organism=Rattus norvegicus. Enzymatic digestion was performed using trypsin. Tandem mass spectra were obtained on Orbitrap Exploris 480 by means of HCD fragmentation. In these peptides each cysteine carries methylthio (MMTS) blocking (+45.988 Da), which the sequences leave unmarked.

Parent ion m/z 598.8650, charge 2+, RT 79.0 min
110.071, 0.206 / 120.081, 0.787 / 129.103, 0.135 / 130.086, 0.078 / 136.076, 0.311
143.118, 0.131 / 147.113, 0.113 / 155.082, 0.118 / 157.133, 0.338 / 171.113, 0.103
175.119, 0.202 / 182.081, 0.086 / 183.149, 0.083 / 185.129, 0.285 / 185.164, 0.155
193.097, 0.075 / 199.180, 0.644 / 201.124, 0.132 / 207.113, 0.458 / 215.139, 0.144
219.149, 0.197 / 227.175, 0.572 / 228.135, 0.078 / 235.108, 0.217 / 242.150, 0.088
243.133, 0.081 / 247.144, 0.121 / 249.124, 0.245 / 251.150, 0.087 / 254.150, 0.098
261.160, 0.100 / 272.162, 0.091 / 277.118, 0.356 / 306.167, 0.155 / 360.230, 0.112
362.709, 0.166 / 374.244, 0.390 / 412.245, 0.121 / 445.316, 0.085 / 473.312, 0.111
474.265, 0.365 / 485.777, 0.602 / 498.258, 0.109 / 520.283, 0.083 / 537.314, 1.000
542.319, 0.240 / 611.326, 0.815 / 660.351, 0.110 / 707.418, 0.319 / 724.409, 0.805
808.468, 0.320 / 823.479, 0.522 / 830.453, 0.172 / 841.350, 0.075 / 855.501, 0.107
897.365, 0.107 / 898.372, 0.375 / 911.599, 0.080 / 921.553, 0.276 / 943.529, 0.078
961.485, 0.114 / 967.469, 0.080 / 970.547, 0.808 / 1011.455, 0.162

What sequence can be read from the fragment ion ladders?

A precursor at m/z 598.8650 with charge 2+ means a neutral mass of 1195.715 Da.

y-ion ladder, read starting at the C-terminus, from H2O plus a proton (19.018):
y1 175.119: +156.101 = R
y? 474.265: +299.146 = a gap (could be L/I + W, in either order)
y? 611.326: +137.061 = H
y? 724.409: +113.083 = L/I
y? 823.479: +99.070 = V
y? 970.547: +147.068 = F
Delta (MH+ - last y): 226.18 = possibly L/I + L/I

b-ion series, N-terminus onward, starting at 1.007 (a proton):
b2 227.175: +226.168 = possibly L/I + L/I
b3 374.244: +147.069 = F
b4 473.312: +99.068 = V

Together the steps give {226.168}FVLH{299.146}R, with each open stretch written as its mass. Any L could be I.

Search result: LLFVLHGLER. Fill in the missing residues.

- LL: calculated 226.168, observed 226.168
- GLE: calculated 299.148, observed 299.146
Whole peptide: calculated 1195.708 Da, measured 1195.715.

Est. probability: 99%
Annotated peaks:
mz,ion
110.071,imm. H
120.081,imm. F
143.118,GL-CO internal
171.113,GL internal
175.119,y1
199.180,a2
215.139,LE-CO internal
219.149,FV-CO internal
227.175,b2
243.133,LE internal
247.144,FV internal
251.150,LH internal
261.160,LF internal
306.167,y5++
360.230,LFV internal
362.709,y6++
374.244,b3
412.245,y7++
445.316,a4
473.312,b4
474.265,y4
485.777,y8++
542.319,y9++
611.326,y5
724.409,y6
823.479,y7
970.547,y8